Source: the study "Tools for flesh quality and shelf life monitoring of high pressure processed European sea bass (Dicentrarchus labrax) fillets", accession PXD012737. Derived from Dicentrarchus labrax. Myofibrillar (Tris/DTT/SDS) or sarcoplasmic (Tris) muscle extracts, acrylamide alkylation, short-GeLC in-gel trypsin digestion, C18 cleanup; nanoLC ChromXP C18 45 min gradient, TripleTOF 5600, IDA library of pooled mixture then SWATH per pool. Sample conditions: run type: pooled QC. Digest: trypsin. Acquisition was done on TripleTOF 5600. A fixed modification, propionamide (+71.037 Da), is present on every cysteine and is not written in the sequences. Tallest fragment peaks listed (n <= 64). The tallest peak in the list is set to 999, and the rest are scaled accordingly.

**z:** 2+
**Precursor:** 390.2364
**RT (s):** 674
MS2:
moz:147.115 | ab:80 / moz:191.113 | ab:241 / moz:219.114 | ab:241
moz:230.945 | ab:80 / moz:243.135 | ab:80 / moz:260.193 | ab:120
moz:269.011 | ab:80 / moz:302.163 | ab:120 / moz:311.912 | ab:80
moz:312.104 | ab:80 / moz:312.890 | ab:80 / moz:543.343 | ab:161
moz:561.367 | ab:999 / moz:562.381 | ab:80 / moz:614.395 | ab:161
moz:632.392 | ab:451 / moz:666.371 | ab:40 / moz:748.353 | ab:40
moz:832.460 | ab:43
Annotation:
mz,ion
147.115,y1
219.114,b2
260.193,y2
543.343,y5-H2O
561.367,y5
614.395,y6-H2O
632.392,y6
Best match: FASLTIK, highly likely, 95%
Mods: none
Calculated mass: 778.4589 Da
Share of listed intensity explained: 68%